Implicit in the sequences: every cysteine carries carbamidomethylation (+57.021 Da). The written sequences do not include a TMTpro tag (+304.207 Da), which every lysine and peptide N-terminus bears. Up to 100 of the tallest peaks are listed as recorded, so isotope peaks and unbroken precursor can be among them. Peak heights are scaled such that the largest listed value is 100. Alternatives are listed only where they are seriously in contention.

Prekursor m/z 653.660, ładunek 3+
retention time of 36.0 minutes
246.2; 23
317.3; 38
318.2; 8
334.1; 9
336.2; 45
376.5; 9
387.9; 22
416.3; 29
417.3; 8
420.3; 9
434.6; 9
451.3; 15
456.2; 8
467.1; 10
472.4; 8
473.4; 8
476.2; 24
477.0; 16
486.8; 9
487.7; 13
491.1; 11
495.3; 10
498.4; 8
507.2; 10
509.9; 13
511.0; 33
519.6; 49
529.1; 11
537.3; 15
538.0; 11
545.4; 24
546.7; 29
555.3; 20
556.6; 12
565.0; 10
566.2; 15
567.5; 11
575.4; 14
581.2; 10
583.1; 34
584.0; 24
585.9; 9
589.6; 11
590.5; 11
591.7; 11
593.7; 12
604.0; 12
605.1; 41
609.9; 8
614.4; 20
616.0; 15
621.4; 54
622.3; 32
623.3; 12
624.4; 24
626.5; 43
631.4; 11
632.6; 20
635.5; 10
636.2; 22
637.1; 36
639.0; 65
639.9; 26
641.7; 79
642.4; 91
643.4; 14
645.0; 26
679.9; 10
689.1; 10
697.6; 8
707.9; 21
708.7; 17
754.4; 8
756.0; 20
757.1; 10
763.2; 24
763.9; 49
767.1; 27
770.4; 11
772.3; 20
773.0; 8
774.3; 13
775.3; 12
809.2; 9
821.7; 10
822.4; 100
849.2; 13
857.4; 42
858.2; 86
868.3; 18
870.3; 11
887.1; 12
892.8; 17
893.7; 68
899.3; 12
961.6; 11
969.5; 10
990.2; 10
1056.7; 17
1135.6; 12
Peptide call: EFGETTSEQTEVAAR, probability 90%
Chemical formula: C76[13C]7H132N20[15N]2O32; Bond coverage: 9 of 14; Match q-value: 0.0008; Observed mass: 1957.958 Da
Matched peaks: 246.2 -> y2 | 317.3 -> y3 | 387.9 -> y7++ | 416.3 -> y4 | 417.3 -> y4 13C | 529.1 -> b7++ | 545.4 -> y5 | 546.7 -> y10++ | 581.2 -> b2 | 707.9 -> b10++ | 857.4 -> b13++ | 969.5 -> b6 | 1056.7 -> b7

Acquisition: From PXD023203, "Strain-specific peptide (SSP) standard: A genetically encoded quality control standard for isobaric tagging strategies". The analysed material came from Mus musculus. The proteins were cleaved with trypsin. For these measurements the instrument was Orbitrap Eclipse and fragmentation was done by CID. The fragment scans are low resolution (about ±0.5 m/z).